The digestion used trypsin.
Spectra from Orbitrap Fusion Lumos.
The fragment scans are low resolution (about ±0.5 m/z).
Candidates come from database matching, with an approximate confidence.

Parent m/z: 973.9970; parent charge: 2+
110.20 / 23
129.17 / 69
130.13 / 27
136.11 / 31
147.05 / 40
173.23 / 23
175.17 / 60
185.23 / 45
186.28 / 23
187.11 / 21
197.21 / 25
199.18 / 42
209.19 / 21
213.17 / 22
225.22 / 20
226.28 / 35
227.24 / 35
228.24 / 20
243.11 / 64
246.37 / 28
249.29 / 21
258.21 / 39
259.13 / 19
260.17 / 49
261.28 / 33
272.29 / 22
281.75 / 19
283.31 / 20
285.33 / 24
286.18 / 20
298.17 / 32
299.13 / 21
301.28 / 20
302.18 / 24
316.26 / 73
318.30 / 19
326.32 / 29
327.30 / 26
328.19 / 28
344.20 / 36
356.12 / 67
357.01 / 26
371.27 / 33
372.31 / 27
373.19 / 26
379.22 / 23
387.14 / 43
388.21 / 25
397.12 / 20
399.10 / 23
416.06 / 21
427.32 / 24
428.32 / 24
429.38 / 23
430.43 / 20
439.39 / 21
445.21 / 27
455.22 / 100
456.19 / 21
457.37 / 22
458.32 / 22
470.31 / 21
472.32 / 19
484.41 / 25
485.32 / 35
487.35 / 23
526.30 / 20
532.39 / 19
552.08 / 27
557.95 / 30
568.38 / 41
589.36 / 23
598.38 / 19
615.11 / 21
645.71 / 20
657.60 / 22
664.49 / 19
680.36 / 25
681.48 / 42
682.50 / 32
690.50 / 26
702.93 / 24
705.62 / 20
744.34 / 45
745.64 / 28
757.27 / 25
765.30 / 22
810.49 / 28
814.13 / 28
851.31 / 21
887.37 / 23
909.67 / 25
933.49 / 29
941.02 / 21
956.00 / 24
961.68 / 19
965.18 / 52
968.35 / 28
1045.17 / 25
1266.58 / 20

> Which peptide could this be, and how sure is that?
1. [+42.0106]-AEIVILSSSSDLTEAQNK [0.99]

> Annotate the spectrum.
129.17 y1-H2O; 147.05 y1; 243.11 b2; 328.19 a3; 356.12 b3; 371.27 y3-H2O; 427.32 a4; 455.22 b4; 456.19 b4 isotope; 568.38 b5; 589.36 y5; 681.48 b6; 690.50 y6 or y13++; 965.18 prec-H2O++; 1266.58 y12

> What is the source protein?
N-acetyltransferase domain-containing protein (SPN3US_0191, G5DET4), residues 2 to 19.